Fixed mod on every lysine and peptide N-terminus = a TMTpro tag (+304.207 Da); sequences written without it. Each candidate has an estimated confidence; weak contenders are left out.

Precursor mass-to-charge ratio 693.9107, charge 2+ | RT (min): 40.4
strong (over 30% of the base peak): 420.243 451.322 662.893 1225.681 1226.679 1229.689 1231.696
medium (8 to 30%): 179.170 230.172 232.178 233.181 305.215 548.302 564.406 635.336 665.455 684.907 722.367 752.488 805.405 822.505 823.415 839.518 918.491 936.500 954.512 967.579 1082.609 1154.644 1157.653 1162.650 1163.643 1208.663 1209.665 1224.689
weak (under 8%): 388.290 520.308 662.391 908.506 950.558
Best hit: DQSSTLK
P(correct): 0.99
Mods: only the fixed ones; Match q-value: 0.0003; From protein: Sorbin and SH3 domain-containing protein 2 (Sorbs2, Q3UTJ2); Position in protein: 264-270; Stretches of unproven order: none
Fragment matches:
451.322 y1
564.406 y2
665.455 y3
752.488 y4
839.518 y5
967.579 y6
420.243 b1
548.302 b2
635.336 b3
722.367 b4
823.415 b5
936.500 b6
950.558 y6-NH3
805.405 b5-H2O
918.491 b6-H2O
520.308 a2
908.506 a6
684.907 precursor-H2O++
305.215 tag ion

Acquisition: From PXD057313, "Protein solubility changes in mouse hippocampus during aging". The sample was prepared from Mus musculus. Conditions of this sample: run type: fraction series; material: hippocampus; fraction: 40. Enzymatic digestion was performed using trypsin. For these measurements the instrument was Orbitrap Exploris 480 and fragmentation was done by HCD.